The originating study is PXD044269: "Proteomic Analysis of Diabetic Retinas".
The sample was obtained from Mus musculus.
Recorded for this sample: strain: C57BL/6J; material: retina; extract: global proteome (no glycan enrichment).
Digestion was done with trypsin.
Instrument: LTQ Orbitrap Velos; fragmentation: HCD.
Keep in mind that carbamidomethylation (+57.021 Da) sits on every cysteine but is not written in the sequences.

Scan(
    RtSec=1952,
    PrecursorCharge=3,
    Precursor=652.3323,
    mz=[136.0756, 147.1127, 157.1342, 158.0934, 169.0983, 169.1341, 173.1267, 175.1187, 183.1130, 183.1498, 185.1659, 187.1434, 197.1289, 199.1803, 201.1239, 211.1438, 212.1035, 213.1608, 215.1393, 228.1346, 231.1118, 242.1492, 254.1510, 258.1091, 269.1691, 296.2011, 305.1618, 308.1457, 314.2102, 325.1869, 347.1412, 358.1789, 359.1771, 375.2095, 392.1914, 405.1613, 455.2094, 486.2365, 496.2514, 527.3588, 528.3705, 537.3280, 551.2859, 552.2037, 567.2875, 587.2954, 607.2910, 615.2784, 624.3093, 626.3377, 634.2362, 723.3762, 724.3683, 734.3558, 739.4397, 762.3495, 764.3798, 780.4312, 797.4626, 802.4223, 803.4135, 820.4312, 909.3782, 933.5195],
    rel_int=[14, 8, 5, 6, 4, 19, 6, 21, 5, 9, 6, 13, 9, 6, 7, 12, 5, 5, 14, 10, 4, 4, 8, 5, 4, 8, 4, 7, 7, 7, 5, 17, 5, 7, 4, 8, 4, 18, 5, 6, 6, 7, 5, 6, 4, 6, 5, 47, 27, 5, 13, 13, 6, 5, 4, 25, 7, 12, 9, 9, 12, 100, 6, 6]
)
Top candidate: (ac)-LAMQEFM(ox)ILPVGASSFR, probability 0.90
Formula: C88H139N21O25S2
Theoretical neutral mass: 1953.9692 Da
Precursor error: +3.0 ppm
Intensity explained: 60%
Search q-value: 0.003
Observed mass: 1953.975 Da
Stretches of unproven order: L1-M3, S14-F16
Interpreted peaks:
820.4312	y8
615.2784	b5
624.3093	y6
762.3495	b6
175.1187	y1
169.1341	internal PV-CO
486.2365	b4
358.1789	b3
723.3762	y7
211.1438	internal LP
228.1346	internal VGA
183.1498	internal LP-CO
197.1289	internal PV
802.4223	y8-H2O
254.1510	internal PVG
325.1869	internal PVGA
909.3782	b7
933.5195	y9
158.0934	y1-NH3
258.1091	internal QE
734.3558	a6
496.2514	y4
392.1914	y3-NH3
567.2875	y5
305.1618	y2-NH3